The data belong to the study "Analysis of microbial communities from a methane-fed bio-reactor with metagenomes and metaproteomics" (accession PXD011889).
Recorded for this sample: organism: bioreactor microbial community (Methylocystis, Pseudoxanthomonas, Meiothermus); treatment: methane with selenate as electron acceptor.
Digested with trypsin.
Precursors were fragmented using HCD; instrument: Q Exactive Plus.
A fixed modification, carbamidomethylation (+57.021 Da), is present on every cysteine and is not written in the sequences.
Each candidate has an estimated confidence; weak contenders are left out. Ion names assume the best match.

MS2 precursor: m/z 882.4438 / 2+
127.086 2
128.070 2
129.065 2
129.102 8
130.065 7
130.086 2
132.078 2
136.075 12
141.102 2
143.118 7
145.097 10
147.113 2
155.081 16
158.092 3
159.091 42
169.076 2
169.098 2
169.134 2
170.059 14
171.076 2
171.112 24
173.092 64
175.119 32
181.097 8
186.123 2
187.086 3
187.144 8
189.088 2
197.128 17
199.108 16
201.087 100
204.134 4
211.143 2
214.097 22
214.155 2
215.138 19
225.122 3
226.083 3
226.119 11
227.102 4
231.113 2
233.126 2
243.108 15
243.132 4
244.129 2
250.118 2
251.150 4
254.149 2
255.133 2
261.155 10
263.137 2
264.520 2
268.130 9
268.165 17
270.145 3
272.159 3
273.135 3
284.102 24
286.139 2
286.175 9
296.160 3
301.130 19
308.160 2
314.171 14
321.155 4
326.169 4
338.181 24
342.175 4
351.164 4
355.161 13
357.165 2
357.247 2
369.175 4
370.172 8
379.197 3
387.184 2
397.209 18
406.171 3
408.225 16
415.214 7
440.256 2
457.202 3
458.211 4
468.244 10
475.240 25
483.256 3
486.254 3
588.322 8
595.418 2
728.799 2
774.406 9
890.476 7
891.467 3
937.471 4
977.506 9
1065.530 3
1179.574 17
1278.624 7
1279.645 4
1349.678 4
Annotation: 175.119 [y1 +R], 338.181 [y2 +Y], 475.240 [y3 +H], 588.322 [y4 +L], 774.406 [y5 +W], 937.471 [y6 +Y], 1065.530 [y7 +Q], 1179.574 [y8 +N], 1278.624 [y9 +V], 1349.678 [y10 +A], 201.087 [b2 +AE], 314.171 [b3 +L], 415.214 [b4 +T], 486.254 [b5 +A], 158.092 [y1-NH3], 321.155 [y2-NH3], 458.211 [y3-NH3], 296.160 [b3-H2O], 397.209 [b4-H2O], 468.244 [b5-H2O], 173.092 [a2], 286.175 [a3], 143.118 [internal AV-CO], 171.112 [internal AV], 187.144 [internal LT-CO], 197.128 [internal LT-H2O], 215.138 [internal LT], 225.122 [internal EL-H2O], 243.108 [internal NQ], 243.132 [internal EL], 251.150 [internal LH], 254.149 [internal TAV-H2O], 272.159 [internal TAV], 273.135 [internal HY-CO], 301.130 [internal HY], 342.175 [internal VNQ], 406.171 [internal NQY], 136.075 [imm. Y], 159.091 [imm. W]
Proposed peptides:
#1 AELTAVNQYWLHYR: 0.99
PTMs: none
Elemental formula: C82H118N22O22
Calculated monoisotopic mass: 1762.8791 Da
Precursor mass error: -3.4 ppm
Intensity explained: 63%
Backbone bonds with an ion: 12 of 13
Residues the ladder does not order: A1-E2